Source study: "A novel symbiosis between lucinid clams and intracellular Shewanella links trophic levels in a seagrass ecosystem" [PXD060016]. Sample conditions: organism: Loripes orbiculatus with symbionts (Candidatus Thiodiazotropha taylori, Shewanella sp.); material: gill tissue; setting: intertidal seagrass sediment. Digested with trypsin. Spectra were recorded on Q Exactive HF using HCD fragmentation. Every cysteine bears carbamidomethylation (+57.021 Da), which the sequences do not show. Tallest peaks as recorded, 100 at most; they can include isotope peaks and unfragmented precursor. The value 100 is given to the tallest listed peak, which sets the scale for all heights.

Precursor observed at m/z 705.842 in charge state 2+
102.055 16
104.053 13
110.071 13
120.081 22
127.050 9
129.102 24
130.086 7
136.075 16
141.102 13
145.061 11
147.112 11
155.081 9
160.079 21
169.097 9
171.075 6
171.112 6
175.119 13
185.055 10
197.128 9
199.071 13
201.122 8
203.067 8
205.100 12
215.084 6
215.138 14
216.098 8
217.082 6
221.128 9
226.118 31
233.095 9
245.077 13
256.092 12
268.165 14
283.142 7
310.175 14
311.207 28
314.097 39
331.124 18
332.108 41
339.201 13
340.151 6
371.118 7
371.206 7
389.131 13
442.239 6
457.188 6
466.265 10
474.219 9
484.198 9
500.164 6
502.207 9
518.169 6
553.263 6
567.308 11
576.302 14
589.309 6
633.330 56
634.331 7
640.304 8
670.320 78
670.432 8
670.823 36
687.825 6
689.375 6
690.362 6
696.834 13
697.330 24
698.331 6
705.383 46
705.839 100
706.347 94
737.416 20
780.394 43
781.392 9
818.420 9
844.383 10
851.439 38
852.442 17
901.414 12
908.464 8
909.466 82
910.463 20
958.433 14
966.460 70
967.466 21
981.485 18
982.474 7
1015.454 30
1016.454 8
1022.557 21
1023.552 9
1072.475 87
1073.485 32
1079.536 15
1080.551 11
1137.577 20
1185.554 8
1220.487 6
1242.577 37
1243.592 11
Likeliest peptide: GSEDLGN(deam)GLTGVYK
Posterior probability: 98%
Modifications: deamidation on N7
Elemental formula: C60H95N15O24
Matched intensity: 36%
Backbone bonds with an ion: 9 of 13
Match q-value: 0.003
Measured neutral mass: 1409.669 Da
Residues the ladder does not order: G1-S2, G6-N7, G8-L9, G11-V12
Assigned peaks: 102.055 -> immonium E | 127.050 -> b2-H2O+ | 129.102 -> y1-H2O+ | 130.086 -> y1-NH3+ | 136.075 -> immonium Y | 145.061 -> b2+ | 147.112 -> y1+ | 256.092 -> b3-H2O+ | 310.175 -> y2+ | 314.097 -> SED-H2O internal | 332.108 -> SED internal | 371.118 -> b4-H2O+ | 389.131 -> b4+ | 466.265 -> y4+ | 474.219 -> a5+ | 484.198 -> b5-H2O+ | 502.207 -> b5+ | 567.308 -> y5+ | 696.834 -> parent-H2O++ | 697.330 -> parent-NH3++ | 705.839 -> parent++ | 706.347 -> parent++ M+1 | 737.416 -> y7+ | 909.466 -> y9+ | 910.463 -> y9+ M+1 | 1022.557 -> y10+ | 1023.552 -> y10+ M+1 | 1137.577 -> y11+